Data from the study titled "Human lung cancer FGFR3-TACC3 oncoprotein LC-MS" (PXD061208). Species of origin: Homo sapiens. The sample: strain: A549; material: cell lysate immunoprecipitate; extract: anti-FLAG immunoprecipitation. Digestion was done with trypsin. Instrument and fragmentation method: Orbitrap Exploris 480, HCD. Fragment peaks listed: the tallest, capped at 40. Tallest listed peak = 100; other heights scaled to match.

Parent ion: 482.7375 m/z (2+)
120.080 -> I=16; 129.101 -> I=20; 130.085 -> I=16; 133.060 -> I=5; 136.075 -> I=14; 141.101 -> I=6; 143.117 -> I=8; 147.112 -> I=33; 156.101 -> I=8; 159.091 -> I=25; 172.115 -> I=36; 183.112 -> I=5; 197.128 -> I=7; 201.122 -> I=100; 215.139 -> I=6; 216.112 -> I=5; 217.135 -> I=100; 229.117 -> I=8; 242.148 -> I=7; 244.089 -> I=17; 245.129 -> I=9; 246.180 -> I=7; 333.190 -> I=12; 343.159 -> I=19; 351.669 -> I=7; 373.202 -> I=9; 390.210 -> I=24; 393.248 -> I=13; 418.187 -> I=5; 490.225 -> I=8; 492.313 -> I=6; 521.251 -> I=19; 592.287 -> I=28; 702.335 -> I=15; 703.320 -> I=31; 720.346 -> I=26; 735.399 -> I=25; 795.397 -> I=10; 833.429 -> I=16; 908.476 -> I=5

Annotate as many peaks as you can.
129.101 is y1-H2O, 130.085 is y1-NH3, 147.112 is y1, 159.091 is imm. W, 217.135 is a2, 242.148 is int LQ, 245.129 is b2, 333.190 is y2, 390.210 is y3, 521.251 is y4, 592.287 is y5, 703.320 is y6-NH3, 720.346 is y6, 833.429 is y7

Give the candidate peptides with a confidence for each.
MLQAMGWK [99%]

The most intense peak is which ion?
Peak m/z 217.135 -> a2: the first 2 residues (ML), charge 1+, minus CO.